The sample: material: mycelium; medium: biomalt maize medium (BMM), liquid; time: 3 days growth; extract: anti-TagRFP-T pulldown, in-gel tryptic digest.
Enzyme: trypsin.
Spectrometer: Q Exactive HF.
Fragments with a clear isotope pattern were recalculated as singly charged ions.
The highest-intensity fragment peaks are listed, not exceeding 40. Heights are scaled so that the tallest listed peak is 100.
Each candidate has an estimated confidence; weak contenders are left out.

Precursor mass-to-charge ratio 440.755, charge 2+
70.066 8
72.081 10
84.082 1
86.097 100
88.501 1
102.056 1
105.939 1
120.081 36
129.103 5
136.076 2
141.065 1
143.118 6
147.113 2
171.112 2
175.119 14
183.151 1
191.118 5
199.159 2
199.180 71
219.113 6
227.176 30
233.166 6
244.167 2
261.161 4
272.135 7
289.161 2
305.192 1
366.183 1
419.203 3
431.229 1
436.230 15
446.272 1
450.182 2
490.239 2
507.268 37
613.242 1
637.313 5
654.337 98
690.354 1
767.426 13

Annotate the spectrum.
imm L/I: 86.10
imm F: 120.08
y1: 175.12
int FA-28: 191.12
a2: 199.18
int FA: 219.11
b2: 227.18
int LF-28: 233.17
int LF: 261.16
y2-17: 272.14
y2: 289.16
int FAF: 366.18
y3-17: 419.20
y3: 436.23
y4-17: 490.24
y4: 507.27
y5-17: 637.31
y5: 654.34
y6: 767.43

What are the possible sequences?
LLFAFNR - 0.99

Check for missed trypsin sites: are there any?
No, none.

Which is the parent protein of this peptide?
PCI domain-containing protein (SMACR_03510, A0A8S8ZHX5), residues 241 to 247.

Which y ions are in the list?
y1, y2, y3, y4, y5 and y6.

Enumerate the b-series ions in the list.
b2.